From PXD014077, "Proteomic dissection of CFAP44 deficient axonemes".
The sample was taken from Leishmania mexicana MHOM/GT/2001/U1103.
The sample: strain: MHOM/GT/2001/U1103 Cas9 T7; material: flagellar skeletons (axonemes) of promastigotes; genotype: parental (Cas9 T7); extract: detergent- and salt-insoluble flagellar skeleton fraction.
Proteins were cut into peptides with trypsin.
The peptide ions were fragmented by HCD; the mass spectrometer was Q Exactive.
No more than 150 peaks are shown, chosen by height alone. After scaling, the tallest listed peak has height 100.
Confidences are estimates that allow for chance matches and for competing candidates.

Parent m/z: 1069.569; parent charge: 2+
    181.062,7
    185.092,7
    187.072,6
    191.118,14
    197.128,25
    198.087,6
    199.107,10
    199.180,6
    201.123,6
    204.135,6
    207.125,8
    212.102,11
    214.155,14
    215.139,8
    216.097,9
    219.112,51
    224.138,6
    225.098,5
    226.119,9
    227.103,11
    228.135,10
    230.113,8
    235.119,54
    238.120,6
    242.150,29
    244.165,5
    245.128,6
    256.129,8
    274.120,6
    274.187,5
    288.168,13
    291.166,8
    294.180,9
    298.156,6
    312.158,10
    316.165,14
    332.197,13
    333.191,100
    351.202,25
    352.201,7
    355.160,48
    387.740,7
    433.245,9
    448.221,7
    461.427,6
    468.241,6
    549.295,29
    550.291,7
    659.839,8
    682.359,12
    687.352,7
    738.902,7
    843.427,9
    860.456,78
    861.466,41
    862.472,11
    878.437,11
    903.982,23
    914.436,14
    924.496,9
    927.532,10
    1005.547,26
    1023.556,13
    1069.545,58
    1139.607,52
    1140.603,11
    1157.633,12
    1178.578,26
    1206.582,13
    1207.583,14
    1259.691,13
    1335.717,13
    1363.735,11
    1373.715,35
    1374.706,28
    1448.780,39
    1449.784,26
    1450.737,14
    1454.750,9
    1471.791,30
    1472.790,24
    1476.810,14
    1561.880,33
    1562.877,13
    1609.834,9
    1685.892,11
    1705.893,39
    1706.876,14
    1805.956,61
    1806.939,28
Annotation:
mz,ion
333.19,y2+
448.22,y3+
1259.69,y11+
1471.79,y13+
1705.89,y15+
903.98,y16++
219.11,b2+
332.20,b3+
433.25,b4+
1363.74,b13+
682.36,b13++
1476.81,b14+
738.90,b14++
1805.96,b17+
316.17,y2-NH3+
927.53,y8-H2O+
1454.75,y13-NH3+
191.12,a2+
1335.72,a13+
228.14,int(GVA)
1472.79,y13+ isotope
ID: FALTPHPDRTGVALITDWK
Estimated confidence: fairly high
Mods: none; Molecular formula: C99H152N26O27; Share of listed intensity explained: 30%; Bond coverage: 9 of 18; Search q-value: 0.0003; Protein match: Cytoplasmic dynein 2 heavy chain 1 (LMXM_33_4160, E9B5L1); Protein positions: 1245-1263; Observed mass: 2137.123 Da; Order not shown by the fragments: F1-A2, P5-H6, P7-D8, R9-A13, I15-T16, W18-K19